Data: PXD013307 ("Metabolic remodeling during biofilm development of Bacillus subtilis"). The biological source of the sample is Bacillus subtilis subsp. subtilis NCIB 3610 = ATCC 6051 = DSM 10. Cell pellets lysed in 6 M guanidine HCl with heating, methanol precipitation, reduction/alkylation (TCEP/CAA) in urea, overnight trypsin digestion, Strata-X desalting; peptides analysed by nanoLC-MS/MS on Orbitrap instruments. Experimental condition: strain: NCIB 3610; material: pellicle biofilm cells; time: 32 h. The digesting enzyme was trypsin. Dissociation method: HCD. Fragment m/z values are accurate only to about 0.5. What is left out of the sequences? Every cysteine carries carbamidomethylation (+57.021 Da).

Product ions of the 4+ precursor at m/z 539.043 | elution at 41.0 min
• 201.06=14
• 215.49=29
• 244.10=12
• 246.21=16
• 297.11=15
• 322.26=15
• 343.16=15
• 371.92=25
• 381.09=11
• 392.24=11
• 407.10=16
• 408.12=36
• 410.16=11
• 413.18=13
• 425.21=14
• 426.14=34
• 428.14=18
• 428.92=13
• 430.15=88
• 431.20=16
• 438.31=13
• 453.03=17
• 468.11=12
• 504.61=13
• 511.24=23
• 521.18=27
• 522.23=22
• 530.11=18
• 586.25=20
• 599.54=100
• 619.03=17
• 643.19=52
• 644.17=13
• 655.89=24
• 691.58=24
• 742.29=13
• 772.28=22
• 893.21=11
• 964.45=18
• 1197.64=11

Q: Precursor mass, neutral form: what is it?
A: 2152.143 Da, calculated as (m/z − 1.00728) × 4.

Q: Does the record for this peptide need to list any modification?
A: No, nothing to report.

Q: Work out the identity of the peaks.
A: 215.49 [y4 2+], 322.26 [b6 2+ or y7 2+], 371.92 [b7 2+], 428.14 [b8 2+], 430.15 [y4], 431.20 [y4 isotope], 511.24 [y5-H2O], 530.11 [b5], 586.25 [y6], 599.54 [b12 2+], 643.19 [b6 or y7], 655.89 [b13 2+], 691.58 [b14 2+], 742.29 [b7], 772.28 [y8], 1197.64 [b12]

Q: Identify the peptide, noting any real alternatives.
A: SHAPHLVIIGGDLAEGGVPSAR
Chance of being right: 99%

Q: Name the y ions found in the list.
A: y4, y6 and y8.

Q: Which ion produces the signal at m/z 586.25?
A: The ion y6 gives the peak at m/z 586.25; it corresponds to the last 6 residues (GVPSAR), charge 1+.